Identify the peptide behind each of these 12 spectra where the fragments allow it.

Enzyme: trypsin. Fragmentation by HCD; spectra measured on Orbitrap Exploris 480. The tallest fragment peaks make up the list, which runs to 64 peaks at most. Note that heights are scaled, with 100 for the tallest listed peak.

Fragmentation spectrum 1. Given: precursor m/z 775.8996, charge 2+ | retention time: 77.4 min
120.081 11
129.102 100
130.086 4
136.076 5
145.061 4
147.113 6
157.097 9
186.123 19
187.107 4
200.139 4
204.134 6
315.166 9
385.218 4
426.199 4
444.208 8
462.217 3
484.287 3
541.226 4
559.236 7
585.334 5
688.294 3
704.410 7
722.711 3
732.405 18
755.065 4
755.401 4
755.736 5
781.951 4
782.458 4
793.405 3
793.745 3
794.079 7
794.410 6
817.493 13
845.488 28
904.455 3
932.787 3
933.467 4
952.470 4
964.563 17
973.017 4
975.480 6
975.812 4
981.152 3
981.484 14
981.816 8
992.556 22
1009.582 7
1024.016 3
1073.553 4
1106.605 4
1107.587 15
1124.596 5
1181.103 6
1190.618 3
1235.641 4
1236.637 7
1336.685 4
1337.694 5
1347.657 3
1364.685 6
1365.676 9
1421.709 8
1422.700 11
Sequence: IRDVTFLFN(-17.03)EEGK
Posterior probability: 0.75
Fragment ions: 120.081 is imm. F; 129.102 is y1-H2O; 130.086 is y1-NH3; 147.113 is y1; 186.123 is y2-H2O; 187.107 is y2-NH3; 204.134 is y2; 315.166 is y3-H2O; 385.218 is b3; 444.208 is y4-H2O; 462.217 is y4; 484.287 is b4; 541.226 is y5-H2O; 559.236 is y5; 585.334 is b5; 688.294 is y6-H2O; 704.410 is a6; 732.405 is b6; 817.493 is a7; 845.488 is b7; 964.563 is a8; 992.556 is b8; 1347.657 is b11

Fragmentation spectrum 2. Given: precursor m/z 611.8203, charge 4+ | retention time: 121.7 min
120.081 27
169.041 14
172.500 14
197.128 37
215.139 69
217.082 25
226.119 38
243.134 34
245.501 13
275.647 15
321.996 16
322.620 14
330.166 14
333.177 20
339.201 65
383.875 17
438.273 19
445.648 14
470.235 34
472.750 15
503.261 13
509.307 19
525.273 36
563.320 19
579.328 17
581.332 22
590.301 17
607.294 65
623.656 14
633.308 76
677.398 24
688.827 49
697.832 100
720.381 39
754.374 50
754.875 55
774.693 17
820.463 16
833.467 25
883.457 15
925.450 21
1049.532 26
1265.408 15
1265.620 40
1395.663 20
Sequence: ELPQLVASVIESESEILHHE(+57.02)K
Posterior probability: 0.45
Other candidates: ELPQLVASVIESESEILHH(+57.02)EK (0.20); ELPQLVASVIESESEILHHEK(+57.02) (0.10)
The site of the modification is ambiguous.
Fragment ions (first sequence): 215.139 is a2; 217.082 is int ES; 226.119 is int PQ; 243.134 is b2; 330.166 is int IES; 333.177 is y2; 339.201 is int LPQ; 438.273 is int PQLV; 470.235 is y3; 472.750 is y7-H2O++; 509.307 is int PQLVA; 525.273 is y8++; 563.320 is b5-H2O; 581.332 is b5; 607.294 is y4; 633.308 is y10++; 688.827 is y11-H2O++; 697.832 is y11++; 720.381 is y5; 754.374 is y12++; 754.875 is y12++ 13C; 820.463 is b8-H2O; 833.467 is y6; 1049.532 is y8; 1265.620 is y10

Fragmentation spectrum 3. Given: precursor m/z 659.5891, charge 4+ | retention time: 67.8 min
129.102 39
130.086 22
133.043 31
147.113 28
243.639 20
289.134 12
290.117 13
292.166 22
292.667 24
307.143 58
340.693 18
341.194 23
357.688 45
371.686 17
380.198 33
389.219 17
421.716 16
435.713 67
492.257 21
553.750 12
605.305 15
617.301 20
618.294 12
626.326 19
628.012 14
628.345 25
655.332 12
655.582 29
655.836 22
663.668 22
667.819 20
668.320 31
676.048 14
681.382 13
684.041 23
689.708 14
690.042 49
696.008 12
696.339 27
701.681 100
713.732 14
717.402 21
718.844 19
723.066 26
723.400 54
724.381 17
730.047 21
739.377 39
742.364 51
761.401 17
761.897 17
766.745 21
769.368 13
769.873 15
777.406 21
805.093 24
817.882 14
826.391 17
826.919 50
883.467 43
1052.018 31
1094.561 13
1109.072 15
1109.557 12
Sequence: ADRVYHQLMGH(+57.02)RPQLENLLC(+57.02)K
Posterior probability: 0.50
Other candidates: ADRVYHQLMGHRPQLE(+57.02)NLLC(+57.02)K (0.15)
The site of the modification is ambiguous.
Fragment ions (first sequence): 129.102 is y1-H2O; 130.086 is y1-NH3; 133.043 is imm. C(cam); 147.113 is y1; 289.134 is y2-H2O; 290.117 is y2-NH3; 307.143 is y2; 371.686 is b6++; 435.713 is b7++; 492.257 is b8++; 605.305 is b5; 655.332 is parent-NH3++++; 655.582 is parent-NH3++++ 13C; 655.836 is parent-NH3++++ 13C2; 663.668 is b16+++; 701.681 is b17+++; 724.381 is y11-NH3++; 739.377 is b18+++; 742.364 is b6; 761.401 is y12++; 761.897 is y12++ 13C; 826.919 is y13++; 883.467 is y14++; 1052.018 is b17++

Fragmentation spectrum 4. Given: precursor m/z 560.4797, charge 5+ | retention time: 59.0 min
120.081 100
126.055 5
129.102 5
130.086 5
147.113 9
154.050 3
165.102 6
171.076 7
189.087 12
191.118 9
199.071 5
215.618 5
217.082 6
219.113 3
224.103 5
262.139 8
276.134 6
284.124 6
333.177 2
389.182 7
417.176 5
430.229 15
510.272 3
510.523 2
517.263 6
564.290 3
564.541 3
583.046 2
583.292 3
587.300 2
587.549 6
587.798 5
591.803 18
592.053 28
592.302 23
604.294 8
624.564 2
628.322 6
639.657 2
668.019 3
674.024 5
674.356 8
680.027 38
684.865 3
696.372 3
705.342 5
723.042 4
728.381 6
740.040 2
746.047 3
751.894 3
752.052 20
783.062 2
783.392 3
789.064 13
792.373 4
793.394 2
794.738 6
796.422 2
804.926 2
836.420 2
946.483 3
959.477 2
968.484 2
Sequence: unidentified

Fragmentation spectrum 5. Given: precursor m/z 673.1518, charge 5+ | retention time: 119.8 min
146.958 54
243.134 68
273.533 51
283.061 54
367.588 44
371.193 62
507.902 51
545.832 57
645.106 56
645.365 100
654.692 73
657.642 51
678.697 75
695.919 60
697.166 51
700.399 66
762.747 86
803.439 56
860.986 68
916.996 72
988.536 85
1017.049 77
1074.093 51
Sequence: LEQVSSDEGIGTLAENLLEALREH(+57.02)PDVNKK
Posterior probability: 0.25
Other candidates: LEQVSSDEGIGTLAENLLE(+57.02)ALREHPDVNKK (0.05); LEQVSSDEGIGTLAENLLEALRE(+57.02)HPDVNKK (0.05)
The site of the modification is ambiguous.
Fragment ions (first sequence): 243.134 is b2; 371.193 is b3; 654.692 is y16+++; 700.399 is y6; 803.439 is y13++; 916.996 is y15++; 1017.049 is y17++

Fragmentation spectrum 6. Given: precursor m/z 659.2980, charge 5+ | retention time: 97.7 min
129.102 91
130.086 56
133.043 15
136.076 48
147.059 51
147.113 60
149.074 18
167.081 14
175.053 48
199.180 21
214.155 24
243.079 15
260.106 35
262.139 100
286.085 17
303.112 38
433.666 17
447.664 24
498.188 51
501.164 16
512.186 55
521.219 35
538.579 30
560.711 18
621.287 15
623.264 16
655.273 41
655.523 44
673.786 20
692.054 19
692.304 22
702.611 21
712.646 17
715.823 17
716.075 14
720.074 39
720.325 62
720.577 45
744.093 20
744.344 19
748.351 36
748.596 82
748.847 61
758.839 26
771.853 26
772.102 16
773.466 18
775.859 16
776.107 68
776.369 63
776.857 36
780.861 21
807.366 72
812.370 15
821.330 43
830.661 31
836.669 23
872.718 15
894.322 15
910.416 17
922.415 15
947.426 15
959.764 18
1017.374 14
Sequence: none found

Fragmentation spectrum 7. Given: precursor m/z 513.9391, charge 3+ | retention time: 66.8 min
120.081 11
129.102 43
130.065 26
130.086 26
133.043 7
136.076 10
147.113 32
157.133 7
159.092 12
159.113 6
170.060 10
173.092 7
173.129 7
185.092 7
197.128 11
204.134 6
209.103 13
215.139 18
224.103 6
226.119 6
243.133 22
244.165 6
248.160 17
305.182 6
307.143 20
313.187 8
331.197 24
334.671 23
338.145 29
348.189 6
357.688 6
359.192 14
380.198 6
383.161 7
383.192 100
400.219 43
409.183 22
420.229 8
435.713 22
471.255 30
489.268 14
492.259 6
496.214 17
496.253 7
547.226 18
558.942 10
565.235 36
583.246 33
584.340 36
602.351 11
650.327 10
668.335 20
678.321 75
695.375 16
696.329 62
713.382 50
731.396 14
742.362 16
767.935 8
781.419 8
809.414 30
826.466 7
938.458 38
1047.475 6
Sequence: AEHASSLLELAST(-18.01)TK
Posterior probability: 0.85
Chemical formula: C66H110N18O24
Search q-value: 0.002
Fragment ions: 129.102 is y1-H2O; 130.086 is y1-NH3; 147.113 is y1; 173.092 is a2; 185.092 is int T(-18.01)T; 209.103 is int HA; 215.139 is int LE-CO; 243.133 is int LE; 248.160 is y2; 313.187 is y3-H2O; 331.197 is y3; 338.145 is b3; 357.688 is y7-NH3++; 359.192 is int ASSL; 400.219 is y4-H2O; 409.183 is b4; 471.255 is y5-H2O; 489.268 is y5; 496.214 is b5; 565.235 is b6-H2O; 583.246 is b6; 584.340 is y6-H2O; 602.351 is y6; 668.335 is a7; 678.321 is b7-H2O; 696.329 is b7; 713.382 is y7-H2O; 731.396 is y7; 781.419 is a8; 809.414 is b8; 826.466 is y8-H2O; 938.458 is b9

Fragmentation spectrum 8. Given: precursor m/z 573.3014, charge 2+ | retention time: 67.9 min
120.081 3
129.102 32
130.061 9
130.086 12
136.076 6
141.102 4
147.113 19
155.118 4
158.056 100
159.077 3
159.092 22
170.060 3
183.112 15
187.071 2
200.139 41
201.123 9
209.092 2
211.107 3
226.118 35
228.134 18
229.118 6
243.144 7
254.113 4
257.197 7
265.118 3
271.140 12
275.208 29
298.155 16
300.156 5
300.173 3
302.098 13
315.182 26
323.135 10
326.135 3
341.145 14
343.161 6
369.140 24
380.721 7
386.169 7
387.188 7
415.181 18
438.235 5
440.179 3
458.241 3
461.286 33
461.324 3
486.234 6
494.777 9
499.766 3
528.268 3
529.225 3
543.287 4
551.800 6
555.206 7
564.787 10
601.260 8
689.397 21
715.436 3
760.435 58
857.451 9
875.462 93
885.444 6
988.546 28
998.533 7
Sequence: (+43.01)-NLDADIWKK
Posterior probability: 0.45
Fragment ions: 129.102 is y1-H2O; 130.061 is a1; 130.086 is y1-NH3; 147.113 is y1; 158.056 is b1; 159.077 is int DA-CO; 159.092 is imm. W; 187.071 is int DA; 201.123 is int LD-CO; 229.118 is int LD; 243.144 is a2; 254.113 is b2-NH3; 257.197 is y2-H2O; 271.140 is b2; 275.208 is y2; 300.156 is int LDA; 300.173 is int IW; 302.098 is int DAD; 315.182 is int WK; 369.140 is b3-NH3; 380.721 is y6++; 386.169 is b3; 415.181 is int LDAD; 438.235 is y7++; 440.179 is b4-NH3; 461.286 is y3; 486.234 is int ADIW; 494.777 is y8++; 555.206 is b5-NH3; 564.787 is parent-NH3++; 689.397 is y5; 760.435 is y6; 857.451 is y7-H2O; 875.462 is y7; 988.546 is y8

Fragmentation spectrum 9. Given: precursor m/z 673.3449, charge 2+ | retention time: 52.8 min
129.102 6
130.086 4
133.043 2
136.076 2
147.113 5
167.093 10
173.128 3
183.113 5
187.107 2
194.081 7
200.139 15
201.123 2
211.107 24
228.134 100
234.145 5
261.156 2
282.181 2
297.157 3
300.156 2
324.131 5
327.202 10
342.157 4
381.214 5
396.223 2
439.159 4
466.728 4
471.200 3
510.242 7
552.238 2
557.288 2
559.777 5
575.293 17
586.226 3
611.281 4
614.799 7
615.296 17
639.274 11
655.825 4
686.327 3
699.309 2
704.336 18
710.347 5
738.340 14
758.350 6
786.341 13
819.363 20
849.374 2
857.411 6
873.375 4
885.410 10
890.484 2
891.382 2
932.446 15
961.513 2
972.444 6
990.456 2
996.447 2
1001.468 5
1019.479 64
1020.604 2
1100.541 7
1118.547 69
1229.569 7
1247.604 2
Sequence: VQVSLDEH(+57.02)FSK
Posterior probability: 0.40
Fragment ions: 129.102 is y1-H2O; 130.086 is y1-NH3; 147.113 is y1; 173.128 is int SL-CO; 183.113 is int SL-H2O; 187.107 is int VS; 200.139 is a2; 201.123 is int SL; 211.107 is b2-NH3; 228.134 is b2; 234.145 is y2; 324.131 is int EH(+57.02); 327.202 is b3; 342.157 is int H(+57.02)F; 381.214 is y3; 396.223 is b4-H2O; 439.159 is int DEH(+57.02); 466.728 is y7++; 471.200 is int EH(+57.02)F; 510.242 is y8++; 552.238 is int LDEH(+57.02); 557.288 is y4-H2O; 559.777 is y9++; 575.293 is y4; 586.226 is int DEH(+57.02)F; 614.799 is y10-H2O++; 615.296 is y10-NH3++; 686.327 is y5-H2O; 704.336 is y5; 819.363 is y6; 932.446 is y7; 1001.468 is y8-H2O; 1019.479 is y8; 1100.541 is y9-H2O; 1118.547 is y9; 1229.569 is y10-NH3

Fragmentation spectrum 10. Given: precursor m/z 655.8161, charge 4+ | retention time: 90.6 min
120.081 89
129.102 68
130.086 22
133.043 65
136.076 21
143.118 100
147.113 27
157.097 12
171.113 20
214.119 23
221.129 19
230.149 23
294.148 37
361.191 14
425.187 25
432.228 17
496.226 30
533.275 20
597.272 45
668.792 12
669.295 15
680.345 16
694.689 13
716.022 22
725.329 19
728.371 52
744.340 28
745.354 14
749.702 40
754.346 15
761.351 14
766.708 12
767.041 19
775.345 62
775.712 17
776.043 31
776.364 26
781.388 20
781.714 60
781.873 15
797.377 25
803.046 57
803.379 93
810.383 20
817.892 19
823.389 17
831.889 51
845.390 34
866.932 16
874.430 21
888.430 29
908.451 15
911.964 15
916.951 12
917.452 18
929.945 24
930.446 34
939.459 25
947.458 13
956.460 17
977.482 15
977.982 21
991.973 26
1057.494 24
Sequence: (+43.01)-GLC(+57.02)TGC(+57.02)SRLDRTEIITFTAMM(+15.99)K
Posterior probability: 0.60
Fragment ions: 120.081 is imm. F; 129.102 is y1-H2O; 130.086 is y1-NH3; 133.043 is imm. C(cam); 147.113 is y1; 214.119 is b2; 230.149 is y2-CH4SO; 294.148 is y2; 361.191 is y3-CH4SO; 425.187 is y3; 432.228 is y4-CH4SO; 496.226 is y4; 533.275 is y5-CH4SO; 597.272 is y5; 680.345 is y6-CH4SO; 716.022 is y18+++; 744.340 is y6; 749.702 is y19+++; 775.345 is b13++; 776.364 is b20+++; 781.388 is y7-CH4SO; 803.046 is y20+++; 803.379 is y20+++ 13C; 831.889 is b14++; 845.390 is y7; 888.430 is b15++; 929.945 is b16-H2O++; 930.446 is b16-NH3++

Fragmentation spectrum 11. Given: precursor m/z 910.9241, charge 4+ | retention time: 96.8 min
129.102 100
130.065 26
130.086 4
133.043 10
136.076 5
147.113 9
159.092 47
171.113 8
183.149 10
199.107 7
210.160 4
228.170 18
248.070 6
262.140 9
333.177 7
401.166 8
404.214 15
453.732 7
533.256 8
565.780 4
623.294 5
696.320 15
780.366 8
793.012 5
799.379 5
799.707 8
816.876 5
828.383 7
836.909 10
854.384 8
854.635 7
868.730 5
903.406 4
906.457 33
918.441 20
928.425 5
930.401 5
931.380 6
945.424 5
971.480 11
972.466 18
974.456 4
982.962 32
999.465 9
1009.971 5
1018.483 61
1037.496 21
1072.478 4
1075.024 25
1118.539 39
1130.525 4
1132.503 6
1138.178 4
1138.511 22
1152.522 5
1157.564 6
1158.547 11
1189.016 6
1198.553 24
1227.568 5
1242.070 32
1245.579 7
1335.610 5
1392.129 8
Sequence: KVPTSN(+0.98)TEGGWSC(+57.02)SLAEYIRHNDMPIYEAADK
Posterior probability: 0.85
Chemical formula: C157H238N42O54S2
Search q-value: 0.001
Fragment ions: 129.102 is y1-H2O; 130.086 is y1-NH3; 133.043 is imm. C(cam); 136.076 is imm. Y; 147.113 is y1; 159.092 is imm. W; 171.113 is int PT-CO; 199.107 is int PT; 210.160 is b2-H2O; 228.170 is b2; 248.070 is int SC(+57.02); 262.140 is y2; 333.177 is y3; 401.166 is int PTSN(+0.98); 404.214 is y4; 453.732 is y8++; 533.256 is y5; 623.294 is b12++; 696.320 is y6; 780.366 is y13++; 799.379 is y20+++; 799.707 is y20+++ 13C; 828.383 is y21+++; 836.909 is y14++; 868.730 is b23+++; 903.406 is b17++; 906.457 is y8; 918.441 is y15++; 928.425 is y24+++; 972.466 is b10; 974.456 is y16-NH3++; 982.962 is y16++; 1009.971 is y17-NH3++; 1018.483 is y17++; 1037.496 is y9; 1072.478 is y28+++; 1075.024 is y18++; 1118.539 is y19++; 1138.511 is y30+++; 1152.522 is y10; 1158.547 is b11; 1198.553 is y20++; 1227.568 is b12-H2O; 1242.070 is y21++; 1245.579 is b12; 1392.129 is y24++

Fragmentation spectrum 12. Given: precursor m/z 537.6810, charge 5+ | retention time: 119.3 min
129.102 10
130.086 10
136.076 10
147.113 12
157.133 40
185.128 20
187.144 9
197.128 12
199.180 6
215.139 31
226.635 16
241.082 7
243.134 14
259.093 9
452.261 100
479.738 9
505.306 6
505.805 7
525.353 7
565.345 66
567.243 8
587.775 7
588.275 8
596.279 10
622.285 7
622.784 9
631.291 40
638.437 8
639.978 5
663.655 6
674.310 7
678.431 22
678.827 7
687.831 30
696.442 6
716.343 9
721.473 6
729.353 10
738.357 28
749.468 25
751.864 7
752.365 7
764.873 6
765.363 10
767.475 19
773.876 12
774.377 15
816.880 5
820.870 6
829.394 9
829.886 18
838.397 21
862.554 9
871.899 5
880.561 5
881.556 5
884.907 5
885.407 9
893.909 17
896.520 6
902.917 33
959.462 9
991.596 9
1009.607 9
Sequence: EIARLLALEEATLSTDLQQGYALK with a calcium ion in place of two protons (+37.947 Da); the site is not settled
Posterior probability: 0.40
Fragment ions: 129.102 is y1-H2O; 130.086 is y1-NH3; 136.076 is imm. Y; 147.113 is y1; 157.133 is int IA-CO; 185.128 is int IA; 215.139 is a2; 226.635 is b4-H2O++; 241.082 is int EE-H2O; 243.134 is b2; 259.093 is int EE; 452.261 is b4-H2O; 505.306 is b9++; 505.805 is b9++ 13C; 565.345 is b5-H2O; 587.775 is y10++; 588.275 is y10++ 13C; 622.285 is y11-H2O++; 622.784 is y11-NH3++; 631.291 is y11++; 678.431 is b6-H2O; 678.827 is y12-H2O++; 687.831 is y12++; 696.442 is b6; 729.353 is y13-H2O++; 738.357 is y13++; 749.468 is b7-H2O; 764.873 is y14-H2O++; 765.363 is y14-NH3++; 767.475 is b7; 773.876 is y14++; 774.377 is y14++ 13C; 829.394 is y15-H2O++; 829.886 is y15-NH3++; 838.397 is y15++; 862.554 is b8-H2O; 880.561 is b8; 881.556 is b8 13C; 893.909 is y16-H2O++; 902.917 is y16++; 959.462 is y17++; 991.596 is b9-H2O; 1009.607 is b9